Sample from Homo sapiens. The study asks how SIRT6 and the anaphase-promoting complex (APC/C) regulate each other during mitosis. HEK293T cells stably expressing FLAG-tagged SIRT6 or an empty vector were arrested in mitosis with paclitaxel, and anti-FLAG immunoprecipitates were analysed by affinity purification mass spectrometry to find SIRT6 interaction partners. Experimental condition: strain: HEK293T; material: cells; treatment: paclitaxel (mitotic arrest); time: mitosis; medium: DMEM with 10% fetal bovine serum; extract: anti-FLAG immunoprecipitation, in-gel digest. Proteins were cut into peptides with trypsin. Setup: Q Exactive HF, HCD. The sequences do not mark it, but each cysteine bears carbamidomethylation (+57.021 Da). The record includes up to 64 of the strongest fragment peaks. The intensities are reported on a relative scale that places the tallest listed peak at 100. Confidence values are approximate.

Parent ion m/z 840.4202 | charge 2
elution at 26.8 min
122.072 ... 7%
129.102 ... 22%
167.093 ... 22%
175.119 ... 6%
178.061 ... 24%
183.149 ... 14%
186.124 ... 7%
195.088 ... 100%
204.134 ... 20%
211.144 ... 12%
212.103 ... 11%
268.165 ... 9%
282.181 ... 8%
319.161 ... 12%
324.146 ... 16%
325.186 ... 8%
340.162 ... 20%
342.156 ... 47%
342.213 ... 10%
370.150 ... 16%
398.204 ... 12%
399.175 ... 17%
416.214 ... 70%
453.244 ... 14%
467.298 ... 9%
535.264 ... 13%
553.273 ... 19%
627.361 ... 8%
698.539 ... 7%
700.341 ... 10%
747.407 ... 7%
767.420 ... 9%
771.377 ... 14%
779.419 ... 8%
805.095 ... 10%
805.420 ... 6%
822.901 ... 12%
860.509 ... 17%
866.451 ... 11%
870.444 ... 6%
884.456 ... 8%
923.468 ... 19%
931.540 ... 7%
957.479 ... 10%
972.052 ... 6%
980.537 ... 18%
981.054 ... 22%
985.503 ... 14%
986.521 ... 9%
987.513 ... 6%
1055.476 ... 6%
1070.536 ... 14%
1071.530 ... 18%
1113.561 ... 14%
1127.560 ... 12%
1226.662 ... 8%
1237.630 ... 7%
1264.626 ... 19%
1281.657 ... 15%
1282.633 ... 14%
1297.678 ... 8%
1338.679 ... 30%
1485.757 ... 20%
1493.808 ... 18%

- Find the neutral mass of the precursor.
  1678.826 Da, which is the difference m/z − 1.00728 multiplied by 2.

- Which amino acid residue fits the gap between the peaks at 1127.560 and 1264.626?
  Observed difference: 137.066. Matching residue: histidine (H). Residue mass: 137.059.

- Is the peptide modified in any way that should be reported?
  No, there is none to report.

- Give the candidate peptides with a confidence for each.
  {"GHFGPINSVAFHPDGK": 0.99}

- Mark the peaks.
  y2 +GK = 204.134; y3 +D = 319.161; y4 +P = 416.214; y5 +H = 553.273; y6 +F = 700.341; y7 +A = 771.377; y8 +V = 870.444; y9 +S = 957.479; y10 +N = 1071.530; y12 +PI = 1281.657; y13 +G = 1338.679; y14 +F = 1485.757; b2 +GH = 195.088; b3 +F = 342.156; b4 +G = 399.175; b11 = 1127.560; b12 +H = 1264.626; y1-H2O = 129.102; y2-H2O = 186.124; y4-H2O = 398.204; y5-H2O = 535.264; b3-H2O = 324.146; a2 = 167.093; internal PI-CO = 183.149; internal PI = 211.144; internal GPI = 268.165; internal PIN = 325.186

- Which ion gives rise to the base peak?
  mz=195.088; ion=b2; description=the first 2 residues (GH), charge 1+

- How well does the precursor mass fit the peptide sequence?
  The mass error is +2.5 ppm, as the calculated m/z is 840.4181.